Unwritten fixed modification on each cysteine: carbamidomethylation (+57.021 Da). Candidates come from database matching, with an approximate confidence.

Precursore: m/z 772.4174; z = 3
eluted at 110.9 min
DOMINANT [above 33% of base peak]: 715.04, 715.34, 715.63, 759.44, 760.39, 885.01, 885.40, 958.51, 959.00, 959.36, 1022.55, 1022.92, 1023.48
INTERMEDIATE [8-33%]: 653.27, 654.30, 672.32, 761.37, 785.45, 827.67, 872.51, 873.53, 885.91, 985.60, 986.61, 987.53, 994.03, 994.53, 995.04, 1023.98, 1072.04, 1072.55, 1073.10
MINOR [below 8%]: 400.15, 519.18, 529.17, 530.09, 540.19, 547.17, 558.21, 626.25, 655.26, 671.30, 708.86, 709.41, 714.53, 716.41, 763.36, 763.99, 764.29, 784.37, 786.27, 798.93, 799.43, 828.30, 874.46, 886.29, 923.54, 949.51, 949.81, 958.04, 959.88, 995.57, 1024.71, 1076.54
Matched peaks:
y9 923.54
y10 994.53
y15++ 763.36
y16++ 798.93
y17++ 827.67
y18++ 885.40
y19++ 959.00
y20++ 994.03
y21++ 1022.92
y22++ 1072.55
y22+++ 715.34
b5 400.15
b6 547.17
Peptide call: TAVGAFN(deam)GAFATVLAHELGAAVVK - 85%
Modified residues: deamidation on N7
Mass error: -0.8 ppm
Share of listed intensity explained: 31%
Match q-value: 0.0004
Neutral mass: 2314.230 Da

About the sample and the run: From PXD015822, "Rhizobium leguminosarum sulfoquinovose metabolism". The sample analysed here came from Rhizobium cf. leguminosarum. Conditions of this sample: material: whole cell lysate; treatment: sulfoquinovose. Digest: trypsin. How were the spectra acquired? On LTQ Orbitrap Elite, using CID. Fragment tolerance: 0.5 m/z.